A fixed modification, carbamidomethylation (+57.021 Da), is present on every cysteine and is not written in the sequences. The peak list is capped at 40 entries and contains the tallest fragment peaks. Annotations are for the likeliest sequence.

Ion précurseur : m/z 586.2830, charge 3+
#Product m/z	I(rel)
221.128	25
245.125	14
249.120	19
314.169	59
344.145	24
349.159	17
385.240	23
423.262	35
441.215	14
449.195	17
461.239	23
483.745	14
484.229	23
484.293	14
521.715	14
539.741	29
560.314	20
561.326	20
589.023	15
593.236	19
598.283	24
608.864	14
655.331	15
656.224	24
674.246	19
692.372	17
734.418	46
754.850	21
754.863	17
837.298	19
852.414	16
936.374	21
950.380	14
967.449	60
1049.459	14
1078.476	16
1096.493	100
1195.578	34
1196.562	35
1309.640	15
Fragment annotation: 423.262 = y3; 560.314 = y4; 852.414 = y6; 967.449 = y7; 484.229 = y7(2+); 1096.493 = y8; 1195.578 = y9; 598.283 = y9(2+); 754.863 = y12(2+); 249.120 = b2; 449.195 = b4; 1078.476 = y8-H2O; 539.741 = y8-H2O(2+); 221.128 = a2; 314.169 = int(AEL); 344.145 = int(VED); 461.239 = int(FAEL); 593.236 = int(YEHY)
Peptide: TFAELVEDYEHYIK, 99%
Mods: none
Molecular formula: C82H117N17O26
Monoisotopic mass: 1755.8356 Da
Intensity explained: 57%
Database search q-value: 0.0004
Protein match: Probable ATP-dependent RNA helicase DDX20 (DDX20, Q9UHI6)

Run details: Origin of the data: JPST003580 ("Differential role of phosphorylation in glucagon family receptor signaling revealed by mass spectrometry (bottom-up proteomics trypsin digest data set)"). Biological source: Homo sapiens. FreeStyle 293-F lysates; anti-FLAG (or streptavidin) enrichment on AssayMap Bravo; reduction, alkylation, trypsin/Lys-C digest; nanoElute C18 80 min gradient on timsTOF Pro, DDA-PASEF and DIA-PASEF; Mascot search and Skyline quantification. Experimental condition: strain: FreeStyle 293-F; material: cells; treatment: glucagon (1-29); dose: 1 µM; time: 10 min. The protease used was trypsin.